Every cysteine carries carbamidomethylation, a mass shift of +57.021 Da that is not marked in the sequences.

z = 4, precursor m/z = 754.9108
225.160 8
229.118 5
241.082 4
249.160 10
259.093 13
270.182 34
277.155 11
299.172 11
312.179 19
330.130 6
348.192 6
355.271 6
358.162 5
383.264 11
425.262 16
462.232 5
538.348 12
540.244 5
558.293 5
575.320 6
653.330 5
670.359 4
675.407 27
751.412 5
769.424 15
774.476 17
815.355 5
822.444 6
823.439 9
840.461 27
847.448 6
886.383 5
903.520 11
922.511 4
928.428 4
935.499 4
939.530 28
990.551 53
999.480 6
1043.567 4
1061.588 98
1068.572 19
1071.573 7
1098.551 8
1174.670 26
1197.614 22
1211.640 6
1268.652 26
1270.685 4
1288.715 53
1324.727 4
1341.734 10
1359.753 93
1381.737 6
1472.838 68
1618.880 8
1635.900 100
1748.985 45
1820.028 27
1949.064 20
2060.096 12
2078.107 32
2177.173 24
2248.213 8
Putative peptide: VAVIGGGNTAVEEALYLANIASEVHLIHR [0.99]
Molecular formula: C134H218N38O41
Calculated mass: 3015.6142 Da
Precursor error: -0.0 ppm
Cleavages seen: 21 of 28
Order taken from the database: V1-V3, G5-T9, H28-R29
Assignments: 229.12 [internal-VE], 241.08 [internal-EE-H2O], 249.16 [internal-LY-CO], 259.09 [internal-EE], 270.18 [b(3)], 277.16 [internal-LY], 299.17 [internal-LAN], 312.18 [y(2)], 330.13 [internal-EEA], 348.19 [internal-ALY], 355.27 [a(4)], 358.16 [internal-VEE], 383.26 [b(4)], 425.26 [y(3)], 538.35 [y(4)], 675.41 [y(5)], 751.41 [b(9)-H2O], 769.42 [b(9)], 774.48 [y(6)], 822.44 [b(10)-H2O], 823.44 [b(10)-NH3], 840.46 [b(10)], 903.52 [y(7)], 939.53 [b(11)], 990.55 [y(8)], 1061.59 [y(9)], 1068.57 [b(12)], 1174.67 [y(10)], 1197.61 [b(13)], 1268.65 [b(14)], 1288.72 [y(11)], 1341.73 [y(12)-H2O], 1359.75 [y(12)], 1381.74 [b(15)], 1472.84 [y(13)], 1618.88 [y(14)-NH3], 1635.90 [y(14)], 1748.99 [y(15)], 1820.03 [y(16)], 1949.06 [y(17)], 2060.10 [y(18)-H2O], 2078.11 [y(18)], 2177.17 [y(19)], 2248.21 [y(20)]

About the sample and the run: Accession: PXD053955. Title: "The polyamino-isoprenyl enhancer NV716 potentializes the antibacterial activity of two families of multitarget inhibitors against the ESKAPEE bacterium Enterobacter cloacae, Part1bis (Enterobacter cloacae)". The sample was sourced from Enterobacter cloacae. Recorded for this sample: strain: ATCC 23355; material: cell lysate; extract: streptavidin enrichment of click-labelled proteins. Digestion enzyme: trypsin. The data come from Q Exactive Plus. Where isotope peaks gave a fragment's charge, it was converted to its singly charged m/z.